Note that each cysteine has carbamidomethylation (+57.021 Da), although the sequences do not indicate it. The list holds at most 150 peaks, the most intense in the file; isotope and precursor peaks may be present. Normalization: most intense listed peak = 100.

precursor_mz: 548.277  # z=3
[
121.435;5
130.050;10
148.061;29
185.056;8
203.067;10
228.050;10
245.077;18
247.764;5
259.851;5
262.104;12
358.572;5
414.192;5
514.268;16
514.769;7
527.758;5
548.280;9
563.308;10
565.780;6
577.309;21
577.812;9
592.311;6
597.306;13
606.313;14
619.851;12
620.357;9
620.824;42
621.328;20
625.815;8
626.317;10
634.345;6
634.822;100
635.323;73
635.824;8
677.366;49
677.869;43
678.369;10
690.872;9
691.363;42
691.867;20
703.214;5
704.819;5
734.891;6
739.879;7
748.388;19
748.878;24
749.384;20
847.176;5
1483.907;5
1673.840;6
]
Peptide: DIRSRSQPSPSGLNE
Estimated confidence: probable
Modifications: none
Molecular formula: C66H111N23O26
Theoretical neutral mass: 1641.8071 Da
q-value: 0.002
From protein: Coiled-coil domain-containing protein AGAP005037 isoform X7 (LOC113504335, A0A7E5WNV4)
Position in protein: 1402-1416
Taxon: Trichoplusia ni
Observed mass: 1641.809 Da
Order not fixed by the main ion series: D1-S9, P10-S11
Ions assigned:
y1 +E	148.061
y2 +N	262.104
b9++	514.268
b11++ +PS	606.313
b12++ +G	634.822
b13++ +L	691.363
b14++ +N	748.388
y1-H2O	130.050
y2-NH3	245.077
b11-H2O++	597.306
b12-H2O++	625.815
b14-NH3++	739.879
precursor+++	548.280
b9++ M+1	514.769
b12-H2O++ M+1	626.317
b12++ M+1	635.323
b12++ M+2	635.824
b13++ M+1	691.867

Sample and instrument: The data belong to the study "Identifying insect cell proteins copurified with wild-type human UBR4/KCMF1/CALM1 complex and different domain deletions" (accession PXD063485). organism=Trichoplusia ni. Recorded for this sample: strain: High Five cells; material: purified recombinant human UBR4/KCMF1/CALM1 complex with copurified insect proteins; extract: HisTrap affinity and size-exclusion purification. Enzyme: Asp-N. Fragmentation was carried out by HCD, with Orbitrap Exploris 480 as the instrument.